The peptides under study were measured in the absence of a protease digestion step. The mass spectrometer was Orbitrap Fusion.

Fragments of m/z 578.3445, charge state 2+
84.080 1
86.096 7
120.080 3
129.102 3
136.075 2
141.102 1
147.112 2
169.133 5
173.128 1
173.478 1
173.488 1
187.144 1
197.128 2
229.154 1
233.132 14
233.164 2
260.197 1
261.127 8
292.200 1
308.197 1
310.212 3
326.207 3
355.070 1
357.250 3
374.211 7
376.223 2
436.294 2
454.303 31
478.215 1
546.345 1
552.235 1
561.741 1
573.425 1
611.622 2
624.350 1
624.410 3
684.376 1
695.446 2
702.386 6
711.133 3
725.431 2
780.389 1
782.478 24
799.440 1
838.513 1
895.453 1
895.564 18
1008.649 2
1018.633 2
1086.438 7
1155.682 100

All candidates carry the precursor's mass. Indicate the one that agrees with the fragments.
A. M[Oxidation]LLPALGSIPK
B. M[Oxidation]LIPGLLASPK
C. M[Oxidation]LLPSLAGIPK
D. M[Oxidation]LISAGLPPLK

Candidate D: M[Oxidation]LISAGLPPLK.

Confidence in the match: confident
Assigned peaks:
m/z 84.080: imm. K-NH3
m/z 86.096: imm. L/I
m/z 129.102: y1-H2O
m/z 147.112: y1
m/z 197.128: b2-CH4SO
m/z 233.132: a2
m/z 260.197: y2
m/z 261.127: b2
m/z 308.197: int LPP
m/z 310.212: b3-CH4SO
m/z 357.250: y3
m/z 374.211: b3
m/z 436.294: y4-H2O
m/z 454.303: y4
m/z 546.345: p-CH4SO++
m/z 624.410: y6
m/z 684.376: b7-H2O
m/z 695.446: y7
m/z 702.386: b7
m/z 782.478: y8
m/z 799.440: b8
m/z 895.564: y9
m/z 1008.649: y10
m/z 1155.682: p